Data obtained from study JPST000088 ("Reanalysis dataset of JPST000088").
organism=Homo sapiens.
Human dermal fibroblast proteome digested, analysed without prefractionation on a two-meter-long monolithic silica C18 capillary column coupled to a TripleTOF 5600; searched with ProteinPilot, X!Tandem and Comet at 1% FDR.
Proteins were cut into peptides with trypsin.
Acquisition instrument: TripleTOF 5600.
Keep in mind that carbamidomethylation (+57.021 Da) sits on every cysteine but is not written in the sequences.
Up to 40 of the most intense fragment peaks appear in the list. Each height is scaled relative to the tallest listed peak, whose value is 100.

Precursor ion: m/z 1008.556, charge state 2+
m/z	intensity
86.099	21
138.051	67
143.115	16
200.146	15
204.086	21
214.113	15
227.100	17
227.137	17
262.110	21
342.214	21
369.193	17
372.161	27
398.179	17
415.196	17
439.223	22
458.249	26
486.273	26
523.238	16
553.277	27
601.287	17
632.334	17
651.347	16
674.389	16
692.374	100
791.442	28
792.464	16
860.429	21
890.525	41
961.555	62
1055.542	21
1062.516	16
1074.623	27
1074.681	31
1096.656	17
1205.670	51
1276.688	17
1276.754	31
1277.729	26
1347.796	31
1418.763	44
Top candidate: DAGAGLLAAAMIAVVPGYISR, strong
PTMs: none
Elemental formula: C90H150N24O26S
Calculated mass: 2015.0874 Da
Share of listed intensity explained: 42%
Protein match: Dolichyl-diphosphooligosaccharide--protein glycosyltransferase subunit STT3A (STT3A, P46977)
Location: 140-160
Order not fixed by the main ion series: D1-L7, P16-R21
Fragment ions:
| m/z | ion |
|---|---|
| 86.099 | immonium L/I |
| 651.347 | b8-H2O |
| 674.389 | y13++ |
| 692.374 | y6 |
| 791.442 | y7 |
| 890.525 | y8 |
| 961.555 | y9 |
| 1055.542 | b12 |
| 1074.623 | y10 |
| 1205.670 | y11 |
| 1276.688 | y12 |
| 1418.763 | y14 |